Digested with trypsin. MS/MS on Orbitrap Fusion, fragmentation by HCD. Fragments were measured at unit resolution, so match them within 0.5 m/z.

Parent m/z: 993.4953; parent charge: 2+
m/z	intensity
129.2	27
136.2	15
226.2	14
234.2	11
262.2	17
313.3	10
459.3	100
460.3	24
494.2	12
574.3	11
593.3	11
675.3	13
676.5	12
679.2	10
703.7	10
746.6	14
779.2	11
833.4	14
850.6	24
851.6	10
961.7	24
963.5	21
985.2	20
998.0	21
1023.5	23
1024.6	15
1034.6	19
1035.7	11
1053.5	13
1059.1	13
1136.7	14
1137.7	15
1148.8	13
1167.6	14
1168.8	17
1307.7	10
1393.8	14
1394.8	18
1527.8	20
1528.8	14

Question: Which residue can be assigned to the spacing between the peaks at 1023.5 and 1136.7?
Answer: It works out to 113.2, which fits leucine or isoleucine (L/I) (residue mass 113.1).

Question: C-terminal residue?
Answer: K, that is, lysine.

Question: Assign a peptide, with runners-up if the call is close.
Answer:
1. KYSDVSGLLANYTDPQSK (confidence 0.99)

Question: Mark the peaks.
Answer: 129.2 is y1-H2O; 136.2 is immonium Y; 234.2 is y2; 459.3 is y4; 460.3 is y4 isotope; 494.2 is b4; 574.3 is y5; 593.3 is b5; 675.3 is y6; 833.4 is b8-NH3; 850.6 is b8; 851.6 is b8 isotope; 963.5 is b9; 1023.5 is y9; 1024.6 is y9 isotope; 1034.6 is b10; 1035.7 is b10 isotope; 1136.7 is y10; 1148.8 is b11; 1393.8 is y13; 1394.8 is b13-H2O; 1527.8 is b14; 1528.8 is b14 isotope

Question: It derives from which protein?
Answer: INO80 complex subunit C (INO80C, Q6PI98), residues 141 to 158.

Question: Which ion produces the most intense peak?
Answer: m/z 459.3, ion y4, the last 4 residues (PQSK), charge 1+.

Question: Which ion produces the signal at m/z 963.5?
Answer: m/z 963.5 is identified as b9, representing the first 9 residues (KYSDVSGLL), charge 1+.

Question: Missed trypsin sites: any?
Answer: Yes, 1: after K1.